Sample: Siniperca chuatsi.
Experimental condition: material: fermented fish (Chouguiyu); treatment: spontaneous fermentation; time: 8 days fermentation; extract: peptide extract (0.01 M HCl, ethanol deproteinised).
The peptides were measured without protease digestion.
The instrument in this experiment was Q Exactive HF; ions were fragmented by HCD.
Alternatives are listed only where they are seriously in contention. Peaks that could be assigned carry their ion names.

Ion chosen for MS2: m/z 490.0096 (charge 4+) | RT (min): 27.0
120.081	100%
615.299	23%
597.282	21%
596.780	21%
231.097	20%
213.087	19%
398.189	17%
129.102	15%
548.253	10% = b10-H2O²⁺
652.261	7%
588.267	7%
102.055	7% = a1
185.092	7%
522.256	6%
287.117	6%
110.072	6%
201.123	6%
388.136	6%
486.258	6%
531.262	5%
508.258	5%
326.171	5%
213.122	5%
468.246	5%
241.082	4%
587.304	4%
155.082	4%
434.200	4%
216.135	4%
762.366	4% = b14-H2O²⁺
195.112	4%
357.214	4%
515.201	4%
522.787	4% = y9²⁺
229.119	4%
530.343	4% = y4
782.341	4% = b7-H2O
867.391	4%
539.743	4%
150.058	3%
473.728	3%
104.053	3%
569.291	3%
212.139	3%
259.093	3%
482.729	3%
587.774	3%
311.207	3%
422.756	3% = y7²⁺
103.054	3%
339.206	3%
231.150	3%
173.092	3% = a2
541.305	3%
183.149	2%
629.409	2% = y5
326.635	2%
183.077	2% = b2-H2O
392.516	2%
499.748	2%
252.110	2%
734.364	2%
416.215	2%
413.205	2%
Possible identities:
  EAQERADIAESQVNKLR (confidence 0.90)
Elemental formula: C80H137N27O30 | Calculated mass: 1956.0025 Da | Error: +3.5 ppm | Explained intensity: 9% | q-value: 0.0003 | Precursor neutral mass: 1956.009 Da
Likely interfering peptide: KVEEEFPDLSKHNNHM [z=4] - 150.058 y1 | 287.117 y2 | 357.214 b3 | 486.258 b4 | 515.201 y4 | 615.299 b5 | 652.261 y5 | 867.391 y7